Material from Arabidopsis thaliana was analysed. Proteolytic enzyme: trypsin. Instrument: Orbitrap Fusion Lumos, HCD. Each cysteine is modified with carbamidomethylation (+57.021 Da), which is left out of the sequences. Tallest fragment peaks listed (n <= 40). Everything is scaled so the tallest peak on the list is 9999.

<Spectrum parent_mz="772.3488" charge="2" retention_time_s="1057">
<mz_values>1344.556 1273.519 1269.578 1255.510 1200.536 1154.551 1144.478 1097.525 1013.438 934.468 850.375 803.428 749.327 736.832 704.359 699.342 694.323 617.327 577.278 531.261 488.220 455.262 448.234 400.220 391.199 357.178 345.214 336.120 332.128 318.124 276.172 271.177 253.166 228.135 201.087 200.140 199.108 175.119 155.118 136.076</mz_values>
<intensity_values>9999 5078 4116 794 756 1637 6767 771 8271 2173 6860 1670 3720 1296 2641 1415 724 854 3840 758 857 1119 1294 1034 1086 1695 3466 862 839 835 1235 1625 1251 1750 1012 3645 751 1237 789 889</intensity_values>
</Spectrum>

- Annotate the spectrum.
  175.119: y1 +R; 448.234: y3 +IC; 577.278: y4 +E; 749.327: y6 +GD; 850.375: y7 +T; 1013.438: y8 +Y; 1144.478: y9 +M; 1273.519: y10 +E; 1344.556: y11 +A; 736.832: y12^2 +K; 200.140: b2 +AK; 271.177: b3 +A; 400.220: b4 +E; 531.261: b5 +M; 694.323: b6 +Y; 318.124: y2-NH3; 1255.510: y10-H2O; 253.166: b3-H2O; 201.087: internal-AE; 332.128: internal-AEM; 136.076: immonium Y

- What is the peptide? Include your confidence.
  AKAEMYTGDEICR, probability 99%

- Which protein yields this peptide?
  (thale cress) hypothetical protein (AT9943_LOCUS759, A0A5S9TFP6), residues 10 to 22; number of other genes with the same peptide: 2.

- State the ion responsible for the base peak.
  m/z 1344.556 = y11; the last 11 residues (AEMYTGDEICR), charge 1+.

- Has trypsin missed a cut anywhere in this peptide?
  Missed after K2; count 1.